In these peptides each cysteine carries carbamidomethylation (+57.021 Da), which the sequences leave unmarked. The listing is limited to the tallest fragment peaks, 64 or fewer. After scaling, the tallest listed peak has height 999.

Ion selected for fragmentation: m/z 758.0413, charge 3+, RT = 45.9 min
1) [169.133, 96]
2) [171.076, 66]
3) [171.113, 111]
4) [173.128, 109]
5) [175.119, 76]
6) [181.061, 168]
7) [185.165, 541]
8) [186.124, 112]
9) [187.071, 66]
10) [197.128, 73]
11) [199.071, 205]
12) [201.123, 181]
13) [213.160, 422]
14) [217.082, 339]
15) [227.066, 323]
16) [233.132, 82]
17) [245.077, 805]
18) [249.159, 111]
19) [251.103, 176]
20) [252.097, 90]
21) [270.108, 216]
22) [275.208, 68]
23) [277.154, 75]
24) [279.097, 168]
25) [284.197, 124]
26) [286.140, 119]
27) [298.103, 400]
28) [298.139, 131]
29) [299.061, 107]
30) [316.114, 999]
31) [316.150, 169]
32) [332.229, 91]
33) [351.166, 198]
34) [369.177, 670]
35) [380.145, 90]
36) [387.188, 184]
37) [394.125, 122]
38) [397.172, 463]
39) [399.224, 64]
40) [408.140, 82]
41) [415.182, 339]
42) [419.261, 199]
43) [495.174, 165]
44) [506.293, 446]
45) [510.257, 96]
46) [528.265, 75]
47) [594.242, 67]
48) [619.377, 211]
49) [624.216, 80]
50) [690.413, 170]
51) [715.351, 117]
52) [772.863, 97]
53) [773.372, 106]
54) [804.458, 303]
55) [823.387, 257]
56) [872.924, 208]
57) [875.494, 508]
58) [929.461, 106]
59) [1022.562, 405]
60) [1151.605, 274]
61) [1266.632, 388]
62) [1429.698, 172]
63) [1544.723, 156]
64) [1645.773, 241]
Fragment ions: y2 = 275.208, y3 = 332.229, y4 = 419.261, y5 = 506.293, y6 = 619.377, y7 = 690.413, y8 = 804.458, y9 = 875.494, y10 = 1022.562, y11 = 1151.605, y12 = 1266.632, y13 = 1429.698, y13++ = 715.351, y14 = 1544.723, y14++ = 772.863, y15 = 1645.773, y15++ = 823.387, y16++ = 872.924, y17++ = 929.461, b2 = 245.077, b3 = 316.114, b4 = 415.182, b5 = 528.265, b2-H2O = 227.066, b3-H2O = 298.103, b4-H2O = 397.172, b5-H2O = 510.257, a2 = 217.082, a4 = 387.188, int(AV) = 171.113, int(VT-CO) = 173.128, int(VI-CO) = 185.165, int(GK) = 186.124, int(DA) = 187.071, int(VT) = 201.123, int(VI) = 213.160, int(DY-CO) = 251.103, int(DY) = 279.097, int(AVI) = 284.197, int(DAV) = 286.140, int(VTD-H2O) = 298.139, int(VTD) = 316.150, int(TDY) = 380.145, int(DYD) = 394.125, int(DAVI) = 399.224, int(YDE) = 408.140, int(TDYD) = 495.174, y14++ isotope = 773.372
Sequence: EDAVIVTDYDEFANALSSGKK
Posterior probability: 99%
Mass error: +5.0 ppm
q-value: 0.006
Specificity: one end was not made by the enzyme

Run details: Source organism: Roseburia intestinalis L1-82. Conditions of this sample: strain: L1-82; genome: PRJNA30005; medium: YCFA with 0.5% acetylated galactoglucomannan; time: mid-exponential phase. Proteins were subjected to digestion with trypsin. Instrument used: Q Exactive. Fragmentation used: HCD.